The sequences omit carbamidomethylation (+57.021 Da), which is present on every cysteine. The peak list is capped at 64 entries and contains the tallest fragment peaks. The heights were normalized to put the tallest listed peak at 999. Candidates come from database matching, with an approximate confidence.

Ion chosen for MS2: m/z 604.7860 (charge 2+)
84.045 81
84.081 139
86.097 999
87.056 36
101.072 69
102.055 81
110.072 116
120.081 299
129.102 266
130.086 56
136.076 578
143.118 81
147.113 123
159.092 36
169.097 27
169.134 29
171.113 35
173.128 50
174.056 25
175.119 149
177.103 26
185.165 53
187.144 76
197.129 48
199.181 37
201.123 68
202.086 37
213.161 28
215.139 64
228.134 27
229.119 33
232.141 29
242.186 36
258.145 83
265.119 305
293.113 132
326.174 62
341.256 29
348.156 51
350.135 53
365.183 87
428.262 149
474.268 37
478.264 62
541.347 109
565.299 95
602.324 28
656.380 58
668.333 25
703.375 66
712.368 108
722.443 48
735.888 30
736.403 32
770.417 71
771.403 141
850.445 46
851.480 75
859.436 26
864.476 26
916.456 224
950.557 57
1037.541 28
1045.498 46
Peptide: YEGFFSLW[Dioxidation]K
Conf.: 90%
Formula: C60H77N11O16; Calculated mass: 1207.5550 Da; Precursor error: +2.0 ppm; Intensity explained: 64%; Bonds covered: 8 of 8; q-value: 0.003; Source protein: Mitochondrial 2-oxoglutarate/malate carrier protein (SLC25A11, Q02978); Species: Homo sapiens; Precursor neutral mass: 1207.557 Da; Residues whose order the peaks leave open: none
Interpreted peaks:
immonium L/I: 86.097
immonium Y: 136.076
a(2)+: 265.119
immonium F: 120.081
y(1)-H2O+: 129.102
y(7)+: 916.456
immonium K-NH3: 84.081
b(2)+: 293.113
y(1)+: 147.113
y(5)+: 712.368
y(4)+: 565.299
y(2)+: 365.183
immonium E-H2O: 84.045
immonium E: 102.055
internal-SL: 201.123
y(3)+: 478.264
y(1)-NH3+: 130.086
b(3)+: 350.135
y(2)-NH3+: 348.156
internal-SL-CO: 173.128
y(8)+: 1045.498
immonium W: 159.092
y(6)+: 859.436

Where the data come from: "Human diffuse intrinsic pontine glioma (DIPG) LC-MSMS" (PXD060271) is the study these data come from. The sample analysed here came from Homo sapiens. Conditions of this sample: material: cells; extract: anti-Flag immunoprecipitation. Proteolysis: trypsin. Precursors were fragmented using HCD; instrument: Q Exactive HF.